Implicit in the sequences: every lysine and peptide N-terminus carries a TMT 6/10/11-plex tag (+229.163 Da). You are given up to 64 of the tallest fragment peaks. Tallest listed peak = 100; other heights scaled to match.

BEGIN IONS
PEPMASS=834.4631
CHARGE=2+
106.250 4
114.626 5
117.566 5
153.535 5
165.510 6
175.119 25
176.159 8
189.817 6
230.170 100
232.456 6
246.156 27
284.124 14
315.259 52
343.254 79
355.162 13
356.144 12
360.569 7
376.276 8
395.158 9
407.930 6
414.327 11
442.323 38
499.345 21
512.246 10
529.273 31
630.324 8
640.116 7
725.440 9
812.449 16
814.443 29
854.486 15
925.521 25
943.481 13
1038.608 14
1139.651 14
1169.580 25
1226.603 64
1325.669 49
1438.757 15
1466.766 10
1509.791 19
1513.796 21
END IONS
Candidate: LVGPEEALTPGEAR, probability 0.99
Modifications: only the fixed ones
Elemental formula: C70[13C]4H123N18[15N]O24
Monoisotopic mass: 1666.9093 Da
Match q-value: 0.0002
Protein match: Procollagen-lysine,2-oxoglutarate 5-dioxygenase 3 (PLOD3, A0A8P0PBE3)
Residues: 361-374
Taxon: Canis lupus
Observed mass: 1666.912 Da
Stretches of unproven order: P4-E5, P10-E12
Fragment ions:
mz,ion
175.119,y1
246.156,y2
529.273,y5
630.324,y6
814.443,y8
943.481,y9
1169.580,y11
1226.603,y12
1325.669,y13
343.254,b1
442.323,b2
499.345,b3
725.440,b5
854.486,b6
925.521,b7
1038.608,b8
1139.651,b9
512.246,y5-17
315.259,a1
414.327,a2
284.124,internal-GPE
355.162,internal-PGEA
356.144,internal-PEE
230.170,intact tag

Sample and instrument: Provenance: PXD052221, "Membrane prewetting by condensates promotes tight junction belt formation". The sample material stems from Canis lupus familiaris. Peptides were generated by digestion with trypsin. The measurements were made on Orbitrap Fusion Lumos.